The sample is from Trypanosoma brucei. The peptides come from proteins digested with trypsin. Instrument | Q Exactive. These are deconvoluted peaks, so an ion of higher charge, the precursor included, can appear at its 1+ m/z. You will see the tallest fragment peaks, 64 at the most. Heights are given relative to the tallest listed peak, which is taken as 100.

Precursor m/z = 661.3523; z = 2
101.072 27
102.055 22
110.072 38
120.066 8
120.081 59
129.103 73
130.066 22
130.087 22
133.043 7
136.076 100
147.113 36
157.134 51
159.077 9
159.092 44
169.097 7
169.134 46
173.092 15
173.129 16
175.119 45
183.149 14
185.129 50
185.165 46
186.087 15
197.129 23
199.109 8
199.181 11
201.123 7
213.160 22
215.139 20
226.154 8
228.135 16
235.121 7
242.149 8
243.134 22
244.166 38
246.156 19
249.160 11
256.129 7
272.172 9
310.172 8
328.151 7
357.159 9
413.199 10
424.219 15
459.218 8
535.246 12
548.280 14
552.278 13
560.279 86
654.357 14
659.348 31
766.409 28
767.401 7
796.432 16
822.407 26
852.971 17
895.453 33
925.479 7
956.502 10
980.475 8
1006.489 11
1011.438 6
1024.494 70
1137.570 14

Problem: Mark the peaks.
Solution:
| m/z | ion |
|---|---|
| 101.072 | Imm-Q |
| 102.055 | Imm-E |
| 129.103 | y1-H2O |
| 130.087 | y1-NH3 |
| 136.076 | Imm-Y |
| 147.113 | y1 |
| 157.134 | a2 |
| 185.129 | b2 |
| 310.172 | y2 |
| 424.219 | y3 |
| 535.246 | y4-NH3 |
| 552.278 | y4 |
| 766.409 | y6 |
| 895.453 | y7 |
| 1006.489 | y8-H2O |
| 1024.494 | y8 |
| 1137.570 | y9 |

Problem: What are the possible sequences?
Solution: ALIEETLQNYK - 99%